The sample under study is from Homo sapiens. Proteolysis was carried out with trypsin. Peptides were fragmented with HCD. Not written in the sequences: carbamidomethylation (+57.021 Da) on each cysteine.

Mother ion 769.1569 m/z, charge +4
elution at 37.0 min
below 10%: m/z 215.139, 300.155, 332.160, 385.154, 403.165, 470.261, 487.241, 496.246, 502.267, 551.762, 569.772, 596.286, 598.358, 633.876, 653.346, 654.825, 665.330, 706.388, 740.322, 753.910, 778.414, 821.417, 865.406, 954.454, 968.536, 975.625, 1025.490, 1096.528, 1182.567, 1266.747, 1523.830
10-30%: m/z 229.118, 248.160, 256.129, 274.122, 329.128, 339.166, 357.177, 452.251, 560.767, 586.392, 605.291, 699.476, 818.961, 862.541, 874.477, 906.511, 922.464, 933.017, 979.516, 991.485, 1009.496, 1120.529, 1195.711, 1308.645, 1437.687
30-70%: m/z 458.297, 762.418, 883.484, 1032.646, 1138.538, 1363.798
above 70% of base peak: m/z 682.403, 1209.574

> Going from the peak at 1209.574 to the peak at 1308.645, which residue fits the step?
The residue matching the gap of 99.071 is valine (V), residue mass 99.068.

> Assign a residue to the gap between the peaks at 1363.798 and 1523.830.
A gap of 160.032 fits cysteine (C) with carbamidomethylation, residue mass 160.031.

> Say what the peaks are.
y2 +TK at 248.16; y4 +PI at 458.30; y5 +K at 586.39; y6 +L at 699.48; y7 +Y at 862.54; y8 +L at 975.63; y9 +G at 1032.65; y10 +Y at 1195.71; y10++ at 598.36; y11 +A at 1266.75; y11++ at 633.88; y12 +P at 1363.80; y12++ at 682.40; y13 +C at 1523.83; y13++ at 762.42; y14++ +L at 818.96; y15++ +E at 883.48; y16++ +V at 933.02; y17++ +A at 968.54; b3 +[Acetyl]-AAA at 256.13; b4 +T at 357.18; b5 +I at 470.26; b7 +VH at 706.39; b8 +D at 821.42; b9 +T at 922.46; b10 +S at 1009.50; b11 +E at 1138.54; b11++ at 569.77; b12 +A at 1209.57; b12++ at 605.29; b13 +V at 1308.65; b13++ at 654.83; b14 +E at 1437.69; y13-NH3++ at 753.91; y15-H2O++ at 874.48; b4-H2O at 339.17; b5-H2O at 452.25; b10-H2O at 991.49; b10-H2O++ at 496.25; b11-H2O at 1120.53; b11-H2O++ at 560.77; b12-H2O++ at 596.29; TI internal at 215.14; VE internal at 229.12; LC internal at 274.12; EAV internal at 300.16; CPA internal at 329.13; PAY internal at 332.16; ELC-H2O internal at 385.15; ELC internal at 403.17; PAYGL internal at 502.27; PAYGLY internal at 665.33

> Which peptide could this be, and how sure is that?
[Acetyl]-AAATIVHDTSEAVELCPAYGLYLKPITK
Estimated confidence: 0.99
Could also be: n/a

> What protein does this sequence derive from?
A-kinase anchor protein 17A (AKAP17A, Q02040), residues 2 to 29.

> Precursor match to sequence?
Theoretical m/z = 769.1533, thus error = +4.7 ppm.

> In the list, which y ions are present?
y2, y4, y5, y6, y7, y8, y9, y10, y11, y12, y13, y14, y15, y16 and y17.

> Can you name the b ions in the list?
b3, b4, b5, b7, b8, b9, b10, b11, b12, b13 and b14.